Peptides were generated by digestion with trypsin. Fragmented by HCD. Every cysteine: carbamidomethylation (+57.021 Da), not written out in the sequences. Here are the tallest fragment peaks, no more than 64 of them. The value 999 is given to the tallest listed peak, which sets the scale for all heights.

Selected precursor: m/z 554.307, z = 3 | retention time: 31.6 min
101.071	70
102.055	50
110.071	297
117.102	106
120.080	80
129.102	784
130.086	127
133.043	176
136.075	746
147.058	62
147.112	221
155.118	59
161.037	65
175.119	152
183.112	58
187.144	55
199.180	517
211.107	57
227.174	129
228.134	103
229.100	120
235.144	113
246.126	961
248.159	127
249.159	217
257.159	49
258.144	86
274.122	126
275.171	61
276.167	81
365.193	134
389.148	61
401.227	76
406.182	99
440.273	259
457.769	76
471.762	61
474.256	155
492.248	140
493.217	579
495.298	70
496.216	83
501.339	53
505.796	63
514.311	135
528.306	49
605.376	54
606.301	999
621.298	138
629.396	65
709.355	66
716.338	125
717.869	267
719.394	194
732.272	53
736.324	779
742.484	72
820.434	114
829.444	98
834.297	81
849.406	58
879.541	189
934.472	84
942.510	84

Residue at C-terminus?
It is arginine (R).

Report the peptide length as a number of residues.
The peptide is 14 residues long.

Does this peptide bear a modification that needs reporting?
The answer is no.

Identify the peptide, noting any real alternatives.
LLKEDKNTILSACR
Match probability: 0.99

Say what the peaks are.
102.055 is E immonium | 133.043 is C(cam) immonium | 175.119 is y1 | 199.180 is a2 | 227.174 is b2 | 406.182 is y3 | 471.762 is b8^2+ | 493.217 is y4 | 528.306 is b9^2+ | 606.301 is y5 | 709.355 is y12-17^2+ | 717.869 is y12^2+ | 719.394 is y6 | 820.434 is y7 | 934.472 is y8 | 942.510 is b8

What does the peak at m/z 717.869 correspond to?
Ion y12^2+ is the peak at m/z 717.869: the last 12 residues (KEDKNTILSACR), charge 2+.

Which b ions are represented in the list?
b2, b8 and b9.

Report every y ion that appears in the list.
y1, y3, y4, y5, y6, y7, y8 and y12.

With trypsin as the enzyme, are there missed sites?
The count is 2, after K3 and K6.